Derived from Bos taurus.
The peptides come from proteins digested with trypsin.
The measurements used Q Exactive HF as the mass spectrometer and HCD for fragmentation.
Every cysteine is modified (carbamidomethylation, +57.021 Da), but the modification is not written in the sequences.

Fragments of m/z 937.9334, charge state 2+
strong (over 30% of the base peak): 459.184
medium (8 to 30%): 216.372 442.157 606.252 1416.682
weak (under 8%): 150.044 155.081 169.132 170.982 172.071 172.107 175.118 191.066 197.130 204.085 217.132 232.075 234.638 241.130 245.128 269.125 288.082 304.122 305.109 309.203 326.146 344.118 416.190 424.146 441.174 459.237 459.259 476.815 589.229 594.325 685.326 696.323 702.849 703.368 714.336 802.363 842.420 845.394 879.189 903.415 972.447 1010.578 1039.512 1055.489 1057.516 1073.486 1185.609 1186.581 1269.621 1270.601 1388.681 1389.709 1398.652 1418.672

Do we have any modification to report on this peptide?
No, none to report.

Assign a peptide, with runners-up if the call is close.
ACKPDLSAETPVFPGNGD (0.99)

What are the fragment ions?
int. PG 155.081
int. PV-CO 169.132
int. GN 172.071
y2 191.066
int. PV 197.130
int. FP-CO 217.132
b2 232.075
int. FP 245.128
int. PGN 269.125
y3-NH3 288.082
y3 305.109
int. PGNG 326.146
y4-H2O 344.118
int. FPGN 416.190
y5-H2O 441.174
y5-NH3 442.157
y5 459.184
y6-NH3 589.229
y6 606.252
b6 685.326
y8 802.363
y9 903.415
b9 972.447
b10-H2O 1055.489
b10 1073.486
b12 1269.621
a13 1388.681
b13 1416.682